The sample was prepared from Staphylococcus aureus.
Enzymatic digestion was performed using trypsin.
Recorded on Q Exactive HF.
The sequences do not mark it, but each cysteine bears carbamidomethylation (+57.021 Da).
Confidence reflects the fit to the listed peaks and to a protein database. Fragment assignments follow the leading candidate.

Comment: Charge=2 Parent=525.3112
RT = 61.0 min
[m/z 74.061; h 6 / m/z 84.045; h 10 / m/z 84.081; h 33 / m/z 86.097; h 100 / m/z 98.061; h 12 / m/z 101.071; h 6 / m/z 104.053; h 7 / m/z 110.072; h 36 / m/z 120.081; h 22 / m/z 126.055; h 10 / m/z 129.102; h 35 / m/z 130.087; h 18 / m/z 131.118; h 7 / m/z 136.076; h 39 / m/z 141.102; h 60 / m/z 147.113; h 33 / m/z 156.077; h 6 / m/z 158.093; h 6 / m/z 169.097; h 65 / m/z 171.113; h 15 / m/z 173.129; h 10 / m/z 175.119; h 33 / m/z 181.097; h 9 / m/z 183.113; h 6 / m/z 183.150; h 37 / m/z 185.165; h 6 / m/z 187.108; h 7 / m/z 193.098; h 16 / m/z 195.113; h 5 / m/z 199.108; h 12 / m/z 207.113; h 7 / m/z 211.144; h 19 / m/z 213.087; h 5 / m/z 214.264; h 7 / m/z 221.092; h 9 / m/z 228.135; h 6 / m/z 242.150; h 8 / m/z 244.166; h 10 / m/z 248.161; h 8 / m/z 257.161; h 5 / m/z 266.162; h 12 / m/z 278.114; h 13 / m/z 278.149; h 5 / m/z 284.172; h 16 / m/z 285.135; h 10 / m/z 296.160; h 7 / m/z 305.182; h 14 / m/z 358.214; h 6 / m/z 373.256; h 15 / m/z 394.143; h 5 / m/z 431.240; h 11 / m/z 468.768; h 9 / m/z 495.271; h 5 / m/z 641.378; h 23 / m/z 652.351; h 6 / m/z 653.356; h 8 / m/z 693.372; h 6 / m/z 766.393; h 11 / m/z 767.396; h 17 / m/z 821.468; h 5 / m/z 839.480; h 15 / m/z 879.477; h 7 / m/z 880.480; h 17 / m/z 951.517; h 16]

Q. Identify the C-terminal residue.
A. K, that is, lysine.

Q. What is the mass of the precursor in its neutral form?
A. That works out to 1048.608 Da: (m/z − 1.00728) × 2.

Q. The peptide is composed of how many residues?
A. Residues: 9.

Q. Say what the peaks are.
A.
m/z 74.061: imm T
m/z 84.081: imm K-NH3
m/z 86.097: imm L/I
m/z 110.072: imm H
m/z 120.081: imm F
m/z 129.102: y1-H2O
m/z 130.087: y1-NH3
m/z 147.113: y1
m/z 183.150: a2
m/z 211.144: b2
m/z 266.162: y2-H2O
m/z 278.149: int. PPT-H2O
m/z 284.172: y2
m/z 296.160: int. PPT
m/z 358.214: int. PIF
m/z 431.240: y3
m/z 468.768: y8++
m/z 495.271: int. PIFH
m/z 641.378: y5
m/z 693.372: int. PTPIFH
m/z 821.468: y7-H2O
m/z 839.480: y7

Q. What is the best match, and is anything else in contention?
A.
  LPPTPIFHK | near certain, 99%